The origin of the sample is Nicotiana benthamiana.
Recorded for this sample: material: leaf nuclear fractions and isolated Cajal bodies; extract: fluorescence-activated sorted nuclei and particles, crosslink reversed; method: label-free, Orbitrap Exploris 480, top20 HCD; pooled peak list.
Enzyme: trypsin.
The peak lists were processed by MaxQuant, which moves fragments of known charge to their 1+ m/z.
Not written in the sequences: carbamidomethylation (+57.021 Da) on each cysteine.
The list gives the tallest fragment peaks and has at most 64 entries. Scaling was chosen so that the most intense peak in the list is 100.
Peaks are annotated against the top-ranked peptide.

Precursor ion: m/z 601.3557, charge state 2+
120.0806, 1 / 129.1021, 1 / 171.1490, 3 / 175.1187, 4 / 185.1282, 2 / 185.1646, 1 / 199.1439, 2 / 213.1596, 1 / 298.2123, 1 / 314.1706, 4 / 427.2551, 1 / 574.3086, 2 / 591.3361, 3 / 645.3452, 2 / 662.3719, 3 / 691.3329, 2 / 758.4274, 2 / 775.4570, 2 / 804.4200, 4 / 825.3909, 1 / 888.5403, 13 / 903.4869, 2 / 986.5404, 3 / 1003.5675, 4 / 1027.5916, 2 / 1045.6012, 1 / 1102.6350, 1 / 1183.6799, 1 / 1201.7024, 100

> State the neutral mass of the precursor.
1200.697 Da, i.e. (m/z − 1.00728) × 2.

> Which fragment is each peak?
y1: 175.1187
y4: 591.3361
y5: 662.3719
y6: 775.4570
y7: 888.5403
y8: 1003.5675
y9: 1102.6350
b2: 199.1439
b3: 314.1706
b4: 427.2551
b9: 1027.5916
y4-NH3: 574.3086
y5-NH3: 645.3452
y6-NH3: 758.4274
y8-NH3: 986.5404
a2: 171.1490
precursor: 1201.7024
int LLA: 298.2123

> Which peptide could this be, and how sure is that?
VVDLLAPYRR
Reliability: very high

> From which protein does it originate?
ATP synthase subunit beta, chloroplastic (atpB, Q3C1J5, Nicotiana sylvestris), residues 155 to 164 (other genes whose proteins hold it: 1).

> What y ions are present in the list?
y1, y4, y5, y6, y7, y8 and y9.

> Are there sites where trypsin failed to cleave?
1 missed: after R9.

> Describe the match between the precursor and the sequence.
Since the calculated m/z is 601.3562, the error works out to -0.9 ppm.